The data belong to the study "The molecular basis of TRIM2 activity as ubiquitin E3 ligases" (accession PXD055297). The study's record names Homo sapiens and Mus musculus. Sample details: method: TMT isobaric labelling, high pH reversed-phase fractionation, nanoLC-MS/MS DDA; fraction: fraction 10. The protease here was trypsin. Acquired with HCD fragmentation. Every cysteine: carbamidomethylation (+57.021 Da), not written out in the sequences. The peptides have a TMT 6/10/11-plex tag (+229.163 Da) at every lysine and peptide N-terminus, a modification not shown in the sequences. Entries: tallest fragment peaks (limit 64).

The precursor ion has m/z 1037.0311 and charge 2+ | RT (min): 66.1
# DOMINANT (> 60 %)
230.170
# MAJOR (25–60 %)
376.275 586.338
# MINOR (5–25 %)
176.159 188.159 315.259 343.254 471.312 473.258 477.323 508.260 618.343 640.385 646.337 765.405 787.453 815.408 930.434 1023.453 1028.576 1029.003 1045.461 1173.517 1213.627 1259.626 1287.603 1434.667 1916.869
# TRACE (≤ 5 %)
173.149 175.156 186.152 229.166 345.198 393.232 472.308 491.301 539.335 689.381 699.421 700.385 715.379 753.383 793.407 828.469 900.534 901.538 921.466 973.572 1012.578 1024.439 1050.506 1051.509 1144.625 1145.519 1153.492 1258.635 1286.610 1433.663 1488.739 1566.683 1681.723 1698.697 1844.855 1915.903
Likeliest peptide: LQDNDDDQLFYTK (prob. 0.99)
Mass error: +0.4 ppm
Bond coverage: 12 of 12
Termini: one end was not made by the enzyme
Residues whose order the peaks leave open: none
What each peak is:
mz,ion
230.170,cleaved tag
376.275,y1
586.338,b3
343.254,b1
477.323,y2
640.385,y3
1045.461,b7
315.259,a1
471.312,b2
1173.517,b8
787.453,y4
815.408,b5
930.434,b6
1287.603,b9 isotope
1286.610,b9
700.385,b4
901.538,y5 isotope
900.534,y5
1145.519,a8
1433.663,b10